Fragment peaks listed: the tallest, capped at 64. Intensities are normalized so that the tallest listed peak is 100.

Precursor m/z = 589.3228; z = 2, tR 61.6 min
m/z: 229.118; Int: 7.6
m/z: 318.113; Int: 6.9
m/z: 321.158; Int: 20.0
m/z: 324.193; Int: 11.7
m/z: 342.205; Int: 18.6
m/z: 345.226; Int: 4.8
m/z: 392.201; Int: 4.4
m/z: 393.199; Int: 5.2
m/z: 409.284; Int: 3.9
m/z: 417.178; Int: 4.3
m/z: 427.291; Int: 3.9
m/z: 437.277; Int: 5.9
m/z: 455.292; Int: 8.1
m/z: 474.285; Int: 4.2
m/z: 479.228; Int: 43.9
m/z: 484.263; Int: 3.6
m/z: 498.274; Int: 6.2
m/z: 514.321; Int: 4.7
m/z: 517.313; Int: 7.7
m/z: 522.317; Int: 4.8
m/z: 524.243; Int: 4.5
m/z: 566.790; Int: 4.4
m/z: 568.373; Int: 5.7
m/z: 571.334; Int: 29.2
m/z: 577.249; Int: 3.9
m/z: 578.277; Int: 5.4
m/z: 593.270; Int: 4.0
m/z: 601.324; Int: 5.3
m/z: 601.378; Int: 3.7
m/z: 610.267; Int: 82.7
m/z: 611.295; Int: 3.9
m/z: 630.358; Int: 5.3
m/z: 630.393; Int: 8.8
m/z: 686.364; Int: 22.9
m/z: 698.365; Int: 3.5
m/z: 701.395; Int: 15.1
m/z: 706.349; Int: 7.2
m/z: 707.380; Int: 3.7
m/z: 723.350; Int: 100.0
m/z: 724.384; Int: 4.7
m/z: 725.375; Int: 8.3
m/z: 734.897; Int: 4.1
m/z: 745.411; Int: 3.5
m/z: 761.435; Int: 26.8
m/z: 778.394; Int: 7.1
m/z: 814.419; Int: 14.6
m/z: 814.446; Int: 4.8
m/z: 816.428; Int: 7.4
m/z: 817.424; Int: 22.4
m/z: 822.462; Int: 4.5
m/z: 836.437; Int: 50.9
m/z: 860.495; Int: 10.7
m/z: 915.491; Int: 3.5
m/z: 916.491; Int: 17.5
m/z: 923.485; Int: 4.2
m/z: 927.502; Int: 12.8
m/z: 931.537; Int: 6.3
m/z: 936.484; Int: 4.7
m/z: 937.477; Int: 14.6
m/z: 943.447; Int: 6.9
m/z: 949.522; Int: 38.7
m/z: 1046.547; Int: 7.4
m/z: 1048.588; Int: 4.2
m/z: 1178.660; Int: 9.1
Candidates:
* EVLLLMSAC(+71.04)K: 99%
Chemical formula: C51H92N12O15S2
Monoisotopic mass: 1176.6247 Da
Precursor error: +5.4 ppm
Explained intensity: 51%
Bonds covered: 8 of 9
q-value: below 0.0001
From protein: Synaptoporin (SYNPR, Q8TBG9)
Species: Homo sapiens
Peak annotations: b2+ = 229.118; y2+ = 321.158; b3-H2O+ = 324.193; b3+ = 342.205; y3+ = 392.201; a4+ = 427.291; b4-H2O+ = 437.277; b4+ = 455.292; y4+ = 479.228; b5+ = 568.373; y5+ = 610.267; y6+ = 723.350; y7+ = 836.437; y8+ = 949.522; y9+ = 1048.588
Likely co-fragmented peptide: SYLQDPIWR/2 at m/z 589.31, with y3+ = 474.285; y4+ = 571.334; y5+ = 686.364; y6+ = 814.419; y7+ = 927.502

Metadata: The sample material stems from Homo sapiens. Sample conditions: material: cerebral cortex; clinical group: chronic traumatic encephalopathy; extract: sarkosyl-insoluble fraction. The protein sample was treated with trypsin for digestion. Data acquired on timsTOF Pro.